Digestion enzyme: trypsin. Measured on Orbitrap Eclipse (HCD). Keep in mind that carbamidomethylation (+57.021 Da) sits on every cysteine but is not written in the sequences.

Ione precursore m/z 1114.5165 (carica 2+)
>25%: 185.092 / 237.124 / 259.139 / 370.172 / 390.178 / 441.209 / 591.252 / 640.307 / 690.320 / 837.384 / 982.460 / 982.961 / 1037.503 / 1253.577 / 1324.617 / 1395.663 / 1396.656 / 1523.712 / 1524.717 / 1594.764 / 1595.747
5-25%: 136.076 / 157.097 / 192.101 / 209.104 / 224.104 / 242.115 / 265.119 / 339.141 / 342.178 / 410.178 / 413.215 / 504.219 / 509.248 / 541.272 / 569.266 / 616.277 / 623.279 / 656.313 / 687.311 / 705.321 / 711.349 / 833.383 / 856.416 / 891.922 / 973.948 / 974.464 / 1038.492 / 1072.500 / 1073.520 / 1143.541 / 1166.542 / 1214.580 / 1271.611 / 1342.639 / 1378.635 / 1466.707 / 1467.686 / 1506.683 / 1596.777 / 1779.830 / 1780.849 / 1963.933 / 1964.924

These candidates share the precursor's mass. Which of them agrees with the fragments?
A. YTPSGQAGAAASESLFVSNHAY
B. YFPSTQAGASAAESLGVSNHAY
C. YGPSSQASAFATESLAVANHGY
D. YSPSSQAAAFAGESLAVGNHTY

Candidate A, YTPSGQAGAAASESLFVSNHAY. b and y ions matched to peaks: 19 for A, 4 for B, 1 for C and 3 for D.

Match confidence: 99%
Peak identities: 390.178 y3, 504.219 y4, 591.252 y5, 690.320 y6, 837.384 y7, 1037.503 y9, 1166.542 y10, 1253.577 y11, 1324.617 y12, 1395.663 y13, 1466.707 y14, 1523.712 y15, 1594.764 y16, 1779.830 y18, 1963.933 y20, 982.460 y20(2+), 265.119 b2, 705.321 b7, 833.383 b9, 1378.635 y13-NH3, 1506.683 y15-NH3, 973.948 y20-NH3(2+), 616.277 b6-H2O, 687.311 b7-H2O, 237.124 a2, 157.097 internal-PS-CO, 185.092 internal-PS, 209.104 internal-HA, 224.104 internal-PSG-H2O, 242.115 internal-PSG, 339.141 internal-SNH, 370.172 internal-PSGQ, 410.178 internal-SNHA, 441.209 internal-PSGQA, 136.076 immonium Y, 982.961 y20(2+) isotope, 1396.656 y13 isotope, 1524.717 y15 isotope, 1964.924 y20 isotope